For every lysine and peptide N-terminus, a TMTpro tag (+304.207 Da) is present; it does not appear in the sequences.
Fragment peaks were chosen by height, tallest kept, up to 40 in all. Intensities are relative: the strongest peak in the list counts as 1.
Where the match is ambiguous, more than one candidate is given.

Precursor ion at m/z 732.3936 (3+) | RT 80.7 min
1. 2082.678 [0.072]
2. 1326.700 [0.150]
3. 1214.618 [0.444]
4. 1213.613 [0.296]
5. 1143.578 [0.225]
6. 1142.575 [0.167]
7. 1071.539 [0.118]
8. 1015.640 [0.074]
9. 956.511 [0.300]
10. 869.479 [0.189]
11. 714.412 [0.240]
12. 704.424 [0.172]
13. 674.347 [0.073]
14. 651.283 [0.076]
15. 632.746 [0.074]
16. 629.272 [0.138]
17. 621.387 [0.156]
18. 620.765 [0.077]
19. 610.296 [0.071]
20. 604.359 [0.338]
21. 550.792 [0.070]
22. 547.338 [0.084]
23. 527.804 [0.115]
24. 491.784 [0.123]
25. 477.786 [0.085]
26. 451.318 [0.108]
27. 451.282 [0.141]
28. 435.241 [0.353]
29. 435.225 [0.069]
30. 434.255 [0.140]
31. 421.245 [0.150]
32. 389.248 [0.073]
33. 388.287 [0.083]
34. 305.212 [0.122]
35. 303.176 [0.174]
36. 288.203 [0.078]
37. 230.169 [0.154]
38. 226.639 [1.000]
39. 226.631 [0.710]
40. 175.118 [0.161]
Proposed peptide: ELGQHLAADSGPGLIEQR [almost certain, 99%]
Mods: only the fixed ones
Formula: C88[13C]7H156N26[15N]2O31
Calculated monoisotopic mass: 2194.1667 Da
Mass error: -3.5 ppm
Share of listed intensity explained: 43%
Bonds covered: 11 of 17
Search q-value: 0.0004
Species: Mus musculus
Observed mass: 2194.159 Da
Order not shown by the fragments: Q4-H5, G11-E16
Explained peaks: y1 175.118, y2 303.176, y9 956.511, y10 1071.539, y11 1142.575, y12 1213.613, b1 434.255, b2 547.338, b3 604.359, b5 869.479, b5^2+ 435.241, b6^2+ 491.784, b10 1326.700, b4-H2O 714.412, tag ion 305.212, y11 isotope 1143.578

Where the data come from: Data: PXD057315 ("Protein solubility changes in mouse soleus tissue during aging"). The sample was taken from Mus musculus. The digesting enzyme was trypsin. MS/MS on Orbitrap Exploris 480, fragmentation by HCD.